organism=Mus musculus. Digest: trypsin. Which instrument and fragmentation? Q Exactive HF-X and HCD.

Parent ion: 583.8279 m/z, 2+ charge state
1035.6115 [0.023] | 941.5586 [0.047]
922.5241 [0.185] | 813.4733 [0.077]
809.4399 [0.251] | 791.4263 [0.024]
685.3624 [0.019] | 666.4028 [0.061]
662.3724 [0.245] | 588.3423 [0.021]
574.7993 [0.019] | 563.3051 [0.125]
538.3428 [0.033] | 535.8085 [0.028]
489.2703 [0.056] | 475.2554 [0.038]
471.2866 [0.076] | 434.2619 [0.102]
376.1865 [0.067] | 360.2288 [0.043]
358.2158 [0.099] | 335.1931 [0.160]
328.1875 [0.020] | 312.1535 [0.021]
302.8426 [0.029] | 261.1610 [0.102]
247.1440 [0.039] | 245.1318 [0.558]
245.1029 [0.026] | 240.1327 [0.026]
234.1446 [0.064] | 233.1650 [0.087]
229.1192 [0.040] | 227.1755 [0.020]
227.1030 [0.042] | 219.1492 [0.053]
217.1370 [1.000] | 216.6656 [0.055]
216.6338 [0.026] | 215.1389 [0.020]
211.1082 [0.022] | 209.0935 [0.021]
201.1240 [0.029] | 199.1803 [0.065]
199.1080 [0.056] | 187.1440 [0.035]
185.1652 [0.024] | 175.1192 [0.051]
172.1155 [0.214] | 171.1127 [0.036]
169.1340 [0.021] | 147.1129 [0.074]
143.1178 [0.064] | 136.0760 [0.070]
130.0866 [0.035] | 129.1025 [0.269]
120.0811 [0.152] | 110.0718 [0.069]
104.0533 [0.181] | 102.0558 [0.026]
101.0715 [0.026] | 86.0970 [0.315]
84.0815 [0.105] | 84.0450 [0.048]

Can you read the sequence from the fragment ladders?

Given a precursor m/z of 583.8279 and a charge of 2+, the neutral mass equals 1165.641 Da.

For the y series, read from the C-terminus and start from water plus a proton (19.018):
y1 147.1129: +128.0951 = K
y2 234.1446: +87.0317 = S
y3 335.1931: +101.0485 = T
y4 434.2619: +99.0688 = V
y5 563.3051: +129.0432 = E
y6 662.3724: +99.0673 = V
y7 809.4399: +147.0675 = F
y8 922.5241: +113.0842 = L/I
y9 1035.6115: +113.0874 = L/I
The whole peptide (MH+) lies 131.04 above the last y ion, matching M

b ladder as read from the N-terminus, with a proton (1.007) as the base:
b2 245.1318: +244.1245 = a gap, perhaps F + P, or L/I + M
b3 358.2158: +113.0840 = L/I

Record: peptide MLLFVEVTSK, matched; mass 1165.642 Da, calculated. The masses do not tell L from I, so that choice is not read from the ladders.

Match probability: 99%
Labelled peaks:
  84.0450 immonium E-H2O
  84.0815 immonium K-NH3
  86.0970 immonium L/I
  102.0558 immonium E
  104.0533 immonium M
  120.0811 immonium F
  129.1025 y1-H2O
  130.0866 y1-NH3
  147.1129 y1
  199.1803 int(LL-CO)
  201.1240 int(VT)
  211.1082 int(VE-H2O)
  217.1370 a2
  219.1492 int(FV-CO)
  227.1755 int(LL)
  229.1192 int(VE)
  233.1650 int(LF-CO)
  234.1446 y2
  245.1318 b2
  247.1440 int(FV)
  261.1610 int(LF)
  328.1875 int(VEV)
  335.1931 y3
  358.2158 b3
  360.2288 int(LFV)
  376.1865 int(FVE)
  434.2619 y4
  475.2554 int(FVEV)
  489.2703 int(LFVE)
  563.3051 y5
  662.3724 y6
  791.4263 y7-H2O
  809.4399 y7
  922.5241 y8
  1035.6115 y9